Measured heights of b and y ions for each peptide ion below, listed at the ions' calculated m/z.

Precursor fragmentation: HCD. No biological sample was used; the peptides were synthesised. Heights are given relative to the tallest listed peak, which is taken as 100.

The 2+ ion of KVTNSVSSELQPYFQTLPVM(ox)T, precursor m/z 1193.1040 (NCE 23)
267.101(10) = y2,
463.222(100) = y4,
576.306(8) = y5,
629.362(4) = b6,
677.354(3) = y6,
803.426(3) = b8,
805.412(5) = y7,
961.997(4) = b17 2+,
1045.552(7) = b10,
1060.057(3) = b19 2+,
1133.575(7) = b20 2+,
1173.611(30) = b11,
1212.597(19) = y10

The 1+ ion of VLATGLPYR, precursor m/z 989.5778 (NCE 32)
175.119(91) = y1,
213.160(21) = b2,
284.197(22) = b3,
435.235(100) = y3,
442.266(79) = b5,
548.319(19) = y4,
555.350(43) = b6,
605.341(26) = y5,
652.403(9) = b7,
706.388(9) = y6,
777.425(12) = y7

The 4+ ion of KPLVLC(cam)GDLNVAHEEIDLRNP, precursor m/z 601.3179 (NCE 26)
116.071(32) = y1,
226.155(10) = b2,
356.215(8) = b6 2+,
386.215(11) = y3,
438.307(46) = b4,
442.239(27) = b8 2+,
498.781(9) = b9 2+,
499.299(24) = y4,
551.392(66) = b5,
555.802(8) = b10 2+,
561.781(13) = y9 2+,
597.299(63) = y10 2+,
614.326(33) = y5,
617.960(19) = y16 3+,
646.833(44) = y11 2+,
703.855(100) = y12 2+,
711.422(10) = b6,
760.397(40) = y13 2+,
817.910(18) = y14 2+,
838.427(31) = b15 2+,
846.421(57) = y15 2+,
883.471(42) = b8,
926.436(25) = y16 2+

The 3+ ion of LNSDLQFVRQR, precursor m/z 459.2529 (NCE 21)
175.119(1) = y1,
228.134(13) = b2,
230.143(1) = y3 2+,
279.677(1) = y4 2+,
303.178(1) = y2,
315.166(1) = b3,
353.211(2) = y5 2+,
417.241(4) = y6 2+,
430.193(1) = b4,
473.783(15) = y7 2+,
531.296(9) = y8 2+,
574.812(100) = y9 2+,
631.834(70) = y10 2+

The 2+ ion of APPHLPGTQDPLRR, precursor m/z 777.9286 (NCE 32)
169.097(18) = b2,
175.119(51) = y1,
403.209(15) = b4,
516.293(64) = b5,
520.286(7) = y9 2+,
541.357(100) = y4,
693.884(29) = y12 2+,
742.410(27) = y13 2+,
1014.500(38) = b10,
1039.564(62) = y9,
1152.648(7) = y10,
1289.707(7) = y11,
1380.738(7) = b13,
1386.760(19) = y12

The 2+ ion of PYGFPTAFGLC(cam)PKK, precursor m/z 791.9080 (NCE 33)
147.113(9) = y1,
261.123(34) = b2,
275.208(4) = y2,
318.145(83) = b3,
372.261(19) = y3,
465.213(22) = b4,
532.291(16) = y4,
559.805(19) = y10 2+,
562.266(3) = b5,
633.339(4) = y11 2+,
702.397(14) = y6,
743.382(3) = y13 2+,
849.465(14) = y7,
920.502(12) = y8,
1021.550(12) = y9,
1118.603(100) = y10,
1265.671(6) = y11,
1322.693(29) = y12,
1485.756(9) = y13

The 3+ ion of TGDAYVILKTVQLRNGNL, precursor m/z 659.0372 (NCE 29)
132.102(100) = y1,
159.076(35) = b2,
246.145(54) = y2,
274.103(68) = b3,
345.140(22) = b4,
508.204(8) = b5,
571.836(18) = y10 2+,
573.310(19) = y5,
628.378(23) = y11 2+,
684.920(42) = y12 2+,
686.394(19) = y6,
734.454(51) = y13 2+,
814.453(42) = y7,
815.986(47) = y14 2+,
851.504(33) = y15 2+,
865.483(13) = b16 2+,
909.018(17) = y16 2+,
913.521(23) = y8,
922.505(13) = b17 2+,
937.528(34) = y17 2+,
1014.569(42) = y9,
1142.664(19) = y10,
1255.748(11) = y11